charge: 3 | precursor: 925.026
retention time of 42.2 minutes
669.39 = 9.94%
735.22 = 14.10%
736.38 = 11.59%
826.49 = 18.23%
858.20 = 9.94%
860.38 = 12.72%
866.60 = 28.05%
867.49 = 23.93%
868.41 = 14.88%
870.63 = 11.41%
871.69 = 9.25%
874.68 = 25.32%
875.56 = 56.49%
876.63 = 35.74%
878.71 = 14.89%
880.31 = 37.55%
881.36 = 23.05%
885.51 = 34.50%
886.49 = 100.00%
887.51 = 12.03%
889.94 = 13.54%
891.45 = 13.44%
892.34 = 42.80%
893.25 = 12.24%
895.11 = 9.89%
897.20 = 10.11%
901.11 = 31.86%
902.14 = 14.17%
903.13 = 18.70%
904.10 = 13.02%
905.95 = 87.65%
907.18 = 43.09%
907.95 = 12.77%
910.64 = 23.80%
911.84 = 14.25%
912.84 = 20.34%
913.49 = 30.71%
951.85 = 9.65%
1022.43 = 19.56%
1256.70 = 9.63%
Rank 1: QPAT(ph)PTAAESSEGEGEEGDDGGETESR, probability 25%; alternatively QPATPTAAES(ph)SEGEGEEGDDGGETESR, probability 15%; alternatively QPATPTAAESS(ph)EGEGEEGDDGGETESR, probability 10%; alternatively QPATPT(ph)AAESSEGEGEEGDDGGETESR, probability 5%; alternatively anything else, probability 45%
These differ only in where the modification sits.
Precursor neutral mass: 2772.056 Da
Peak labels (top candidate): y13++ 669.39, y7 735.22, y17++ 870.63, prec-H3PO4+++ 892.34, b19-H3PO4++ 913.49, y10 1022.43, b25++ 1256.70

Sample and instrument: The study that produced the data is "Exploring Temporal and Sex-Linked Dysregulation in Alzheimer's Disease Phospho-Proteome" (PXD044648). The biological material was derived from Mus musculus. The peptides come from proteins digested with trypsin. Fragment spectra were generated by CID and measured on LTQ Orbitrap Elite. The fragment scans are low resolution (about ±0.5 m/z).